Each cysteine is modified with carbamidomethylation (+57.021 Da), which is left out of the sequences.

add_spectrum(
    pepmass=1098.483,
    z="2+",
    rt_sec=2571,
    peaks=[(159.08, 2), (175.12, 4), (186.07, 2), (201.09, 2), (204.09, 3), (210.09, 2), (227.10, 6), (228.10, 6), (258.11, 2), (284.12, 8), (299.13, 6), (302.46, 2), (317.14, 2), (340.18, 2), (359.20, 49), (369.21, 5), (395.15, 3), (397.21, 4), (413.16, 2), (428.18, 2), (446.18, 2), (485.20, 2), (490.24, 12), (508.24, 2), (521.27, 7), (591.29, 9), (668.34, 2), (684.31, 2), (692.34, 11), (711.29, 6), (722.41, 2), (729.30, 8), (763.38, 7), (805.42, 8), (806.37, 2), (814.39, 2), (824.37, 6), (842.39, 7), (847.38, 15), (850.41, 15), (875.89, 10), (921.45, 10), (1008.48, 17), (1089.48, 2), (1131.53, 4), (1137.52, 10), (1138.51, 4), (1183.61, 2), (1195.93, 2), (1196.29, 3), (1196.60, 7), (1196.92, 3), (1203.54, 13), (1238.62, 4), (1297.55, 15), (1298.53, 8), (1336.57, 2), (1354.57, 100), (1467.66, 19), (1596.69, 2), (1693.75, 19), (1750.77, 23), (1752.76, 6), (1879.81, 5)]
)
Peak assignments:
  175.12 y1
  359.20 y3
  490.24 y4
  591.29 y5
  692.34 y6
  763.38 y7
  850.41 y8
  921.45 y9
  1008.48 y10
  1137.52 y11
  1297.55 y12
  1354.57 y13
  1467.66 y14
  1596.69 y15
  1693.75 y16
  847.38 y16++
  1750.77 y17
  875.89 y17++
  1879.81 y18
  159.08 b2
  317.14 b4
  446.18 b5
  729.30 b8
  842.39 b9
  1336.57 y13-H2O
  228.10 b3-H2O
  299.13 b4-H2O
  428.18 b5-H2O
  485.20 b6-H2O
  711.29 b8-H2O
  824.37 b9-H2O
  1089.48 precursor-H2O++
  201.09 int AE
  227.10 int PE
  258.11 int AEG
  284.12 int EGP
  340.18 int PEI
  397.21 int GPEI
  413.16 int EGPE
Putative IDs:
* ASSAEGPEIGCESASATTMPSR 99%
PTMs: only the fixed ones
Chemical formula: C86H142N26O37S2
Matched intensity: 81%
Backbone bonds with an ion: 18 of 21
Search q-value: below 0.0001
Species: Nasonia vitripennis
Observed mass: 2194.951 Da
Order not fixed by the main ion series: A1-S2, S3-A4, P20-S21

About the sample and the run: The origin of the sample is Nasonia vitripennis. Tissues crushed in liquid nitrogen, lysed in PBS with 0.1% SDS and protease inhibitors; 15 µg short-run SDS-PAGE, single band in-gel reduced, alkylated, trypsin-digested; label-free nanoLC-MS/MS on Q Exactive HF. Protein cleavage by trypsin. The instrument in this experiment was Q Exactive HF.